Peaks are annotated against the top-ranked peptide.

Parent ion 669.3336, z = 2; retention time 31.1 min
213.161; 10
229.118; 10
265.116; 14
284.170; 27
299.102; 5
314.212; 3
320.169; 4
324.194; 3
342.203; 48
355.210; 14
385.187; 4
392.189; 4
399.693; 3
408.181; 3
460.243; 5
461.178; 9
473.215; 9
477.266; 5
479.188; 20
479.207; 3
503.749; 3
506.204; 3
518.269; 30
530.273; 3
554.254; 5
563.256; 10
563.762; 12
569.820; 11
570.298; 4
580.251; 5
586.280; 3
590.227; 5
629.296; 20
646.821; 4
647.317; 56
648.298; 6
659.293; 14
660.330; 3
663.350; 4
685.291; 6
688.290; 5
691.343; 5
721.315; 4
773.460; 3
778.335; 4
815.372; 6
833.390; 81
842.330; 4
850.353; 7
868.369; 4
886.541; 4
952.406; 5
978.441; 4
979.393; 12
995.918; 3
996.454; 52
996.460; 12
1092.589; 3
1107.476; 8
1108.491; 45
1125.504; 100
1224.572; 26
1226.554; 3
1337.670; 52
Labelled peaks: 284.170 (y2) | 355.210 (y3) | 518.269 (y4) | 647.317 (y5) | 833.390 (y6) | 996.460 (y7) | 1125.504 (y8) | 563.256 (y8++) | 1224.572 (y9) | 213.161 (b2) | 342.203 (b3) | 691.343 (b5) | 978.441 (y7-H2O) | 554.254 (y8-H2O++) | 324.194 (b3-H2O) | 663.350 (a5) | 660.330 (precursor-H2O++) | 229.118 (int VE) | 563.762 (y8++ M+1)
Possible peptides:
1. LVEYWEYAHK [99%]
PTMs: none; Molecular formula: C65H88N14O17; Calculated monoisotopic mass: 1336.6452 Da; Bond coverage: 8 of 9; Specificity: one end was not made by the enzyme; Residues the ladder does not order: H9-K10

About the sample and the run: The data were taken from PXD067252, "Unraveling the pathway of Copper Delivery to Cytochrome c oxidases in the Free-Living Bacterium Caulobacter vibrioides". Sample origin: Caulobacter vibrioides NA1000. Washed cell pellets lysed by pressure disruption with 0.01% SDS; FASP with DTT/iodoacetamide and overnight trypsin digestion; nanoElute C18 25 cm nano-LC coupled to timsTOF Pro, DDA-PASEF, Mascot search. Digest: trypsin. Run on timsTOF Pro.